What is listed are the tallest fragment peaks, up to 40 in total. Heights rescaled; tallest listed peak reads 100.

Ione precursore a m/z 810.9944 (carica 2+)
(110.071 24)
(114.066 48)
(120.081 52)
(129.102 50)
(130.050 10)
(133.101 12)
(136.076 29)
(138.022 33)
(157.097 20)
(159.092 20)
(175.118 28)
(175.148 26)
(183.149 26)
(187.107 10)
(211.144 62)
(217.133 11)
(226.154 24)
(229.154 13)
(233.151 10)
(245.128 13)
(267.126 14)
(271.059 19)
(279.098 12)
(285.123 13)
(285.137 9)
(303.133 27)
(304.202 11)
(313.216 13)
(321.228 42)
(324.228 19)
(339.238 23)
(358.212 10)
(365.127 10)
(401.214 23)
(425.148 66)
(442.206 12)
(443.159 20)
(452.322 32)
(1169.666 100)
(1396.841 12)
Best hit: KPLLPFIANLIPER (fairly high)
Formula: C78H129N19O18; Calculated mass: 1619.9763 Da; Explained intensity: 35%; Cleavages seen: 5 of 13; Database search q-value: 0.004; Protein match: RCG29588 (Prh1, A6IMC4); Taxon: Rattus norvegicus; Neutral mass: 1619.974 Da; Order not fixed by the main ion series: K1-P2, P5-I11, P12-E13
Assigned peaks:
(110.071 24) (n/a)
(114.066 48) (n/a)
(120.081 52) (immonium F)
(129.102 50) (n/a)
(130.050 10) (n/a)
(133.101 12) (n/a)
(136.076 29) (n/a)
(138.022 33) (n/a)
(157.097 20) (n/a)
(159.092 20) (n/a)
(175.118 28) (y1)
(175.148 26) (n/a)
(183.149 26) (n/a)
(187.107 10) (n/a)
(211.144 62) (n/a)
(217.133 11) (n/a)
(226.154 24) (b2)
(229.154 13) (n/a)
(233.151 10) (n/a)
(245.128 13) (n/a)
(267.126 14) (n/a)
(271.059 19) (n/a)
(279.098 12) (n/a)
(285.123 13) (n/a)
(285.137 9) (n/a)
(303.133 27) (n/a)
(304.202 11) (n/a)
(313.216 13) (n/a)
(321.228 42) (b3-H2O)
(324.228 19) (int PLL)
(339.238 23) (b3)
(358.212 10) (int LPF)
(365.127 10) (n/a)
(401.214 23) (y3)
(425.148 66) (n/a)
(442.206 12) (n/a)
(443.159 20) (n/a)
(452.322 32) (b4)
(1169.666 100) (y10)
(1396.841 12) (n/a)

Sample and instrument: Source species: Rattus norvegicus. Sample details: method: nanoLC-MS/MS, data-dependent acquisition, label-free. The peptides result from digestion with trypsin.